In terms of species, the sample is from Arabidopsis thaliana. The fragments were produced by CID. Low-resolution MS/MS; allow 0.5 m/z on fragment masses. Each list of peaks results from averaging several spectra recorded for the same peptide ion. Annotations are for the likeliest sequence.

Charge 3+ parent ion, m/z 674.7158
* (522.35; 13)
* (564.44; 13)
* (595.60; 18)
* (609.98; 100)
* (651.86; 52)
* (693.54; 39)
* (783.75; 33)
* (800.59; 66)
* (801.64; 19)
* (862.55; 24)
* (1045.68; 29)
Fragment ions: 595.60: y3+, 862.55: y6+, 522.35: b8-H2O++
Leading candidate: [+304.2054]-AVEEGAAEVGIPSGK[+304.2054]
Confidence: 60%